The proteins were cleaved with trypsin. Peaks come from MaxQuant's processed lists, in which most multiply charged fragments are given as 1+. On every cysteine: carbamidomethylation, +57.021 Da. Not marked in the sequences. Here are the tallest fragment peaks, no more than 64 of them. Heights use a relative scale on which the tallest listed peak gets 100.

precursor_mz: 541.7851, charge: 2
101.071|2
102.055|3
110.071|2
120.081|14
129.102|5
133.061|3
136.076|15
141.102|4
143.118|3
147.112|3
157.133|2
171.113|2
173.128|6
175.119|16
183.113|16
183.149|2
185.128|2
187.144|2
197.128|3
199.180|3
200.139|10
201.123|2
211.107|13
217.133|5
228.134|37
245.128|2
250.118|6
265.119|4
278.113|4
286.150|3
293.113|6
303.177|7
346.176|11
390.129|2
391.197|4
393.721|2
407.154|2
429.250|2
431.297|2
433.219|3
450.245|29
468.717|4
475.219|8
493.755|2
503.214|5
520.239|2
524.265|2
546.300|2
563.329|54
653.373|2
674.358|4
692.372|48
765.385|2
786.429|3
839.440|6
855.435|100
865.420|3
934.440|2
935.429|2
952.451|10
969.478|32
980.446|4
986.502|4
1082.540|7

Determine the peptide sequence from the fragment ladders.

The 2+ precursor at m/z 541.7851 corresponds to a neutral mass of 1081.556 Da.

Series: y; read from: C-terminus; start: water plus a proton (19.018):
y1 175.119: +156.101 = R
y2 303.177: +128.058 = Q
y3 450.245: +147.068 = F
y4 563.329: +113.084 = L/I
y5 692.372: +129.043 = E
y6 855.435: +163.063 = Y
y7 969.478: +114.043 = N
MH+ - last y ion: 113.08 = L/I

b ladder from the N-terminus, baseline proton = 1.007:
b2 228.134: +227.127 = a gap that may be A + R, or L/I + N, or Q + V (this step gives no order)
b3 391.197: +163.063 = Y
b4 520.239: +129.042 = E

Record: peptide LNYELFQR, matched; mass 1081.556 Da, calculated. The ladders do not distinguish L from I.

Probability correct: 99%
Peak labels: imm(Q) at 101.071, imm(E) at 102.055, imm(F) at 120.081, imm(Y) at 136.076, y1 at 175.119, a2 at 200.139, b2-NH3 at 211.107, b2 at 228.134, internal NY-CO at 250.118, internal YE-CO at 265.119, internal NY at 278.113, y2-NH3 at 286.150, internal YE at 293.113, y2 at 303.177, b3 at 391.197, internal NYE at 407.154, y3-NH3 at 433.219, y3 at 450.245, b4-NH3 at 503.214, b4 at 520.239, y4-NH3 at 546.300, y4 at 563.329, y5-H2O at 674.358, y5 at 692.372, y6 at 855.435, y7-NH3 at 952.451, y7 at 969.478